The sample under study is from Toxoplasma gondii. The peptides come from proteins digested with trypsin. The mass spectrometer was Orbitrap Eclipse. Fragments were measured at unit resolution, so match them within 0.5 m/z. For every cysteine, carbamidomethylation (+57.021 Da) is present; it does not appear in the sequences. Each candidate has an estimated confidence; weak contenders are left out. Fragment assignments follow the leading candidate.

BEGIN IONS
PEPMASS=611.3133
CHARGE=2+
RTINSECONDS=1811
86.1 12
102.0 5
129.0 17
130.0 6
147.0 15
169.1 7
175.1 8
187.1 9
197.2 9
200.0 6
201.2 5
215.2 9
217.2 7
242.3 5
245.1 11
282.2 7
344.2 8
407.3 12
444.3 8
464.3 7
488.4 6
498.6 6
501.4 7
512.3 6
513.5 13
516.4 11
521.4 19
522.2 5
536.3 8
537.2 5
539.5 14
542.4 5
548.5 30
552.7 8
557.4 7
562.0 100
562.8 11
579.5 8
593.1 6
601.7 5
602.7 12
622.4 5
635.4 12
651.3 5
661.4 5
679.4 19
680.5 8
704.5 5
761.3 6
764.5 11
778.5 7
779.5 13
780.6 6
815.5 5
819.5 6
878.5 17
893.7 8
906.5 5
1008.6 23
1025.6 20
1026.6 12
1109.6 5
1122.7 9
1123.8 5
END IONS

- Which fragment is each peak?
  407.3 = y3, 651.3 = y5, 779.5 = y6, 878.5 = y7, 1025.6 = y8, 513.5 = y8²⁺, 1122.7 = y9, 562.0 = y9²⁺, 197.2 = b2, 344.2 = b3, 815.5 = b7, 1008.6 = y8-NH3, 169.1 = a2, 602.7 = precursor-H2O²⁺, 780.6 = y6 isotope, 1026.6 = y8 isotope, 1123.8 = y9 isotope

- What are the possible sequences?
  VPFVKEDMEK
Estimated confidence: almost certain
Other candidates: none in contention

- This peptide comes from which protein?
  Peptidase M16, alpha subunit, putative (TGME49_202680, S8GED8), residues 74 to 83.

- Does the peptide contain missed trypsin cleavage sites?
  Cleavage did not occur after K5; the total is 1.

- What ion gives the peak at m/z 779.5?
  It is y6 at m/z 779.5: the last 6 residues (KEDMEK), charge 1+.

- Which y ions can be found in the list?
  y3, y5, y6, y7, y8 and y9.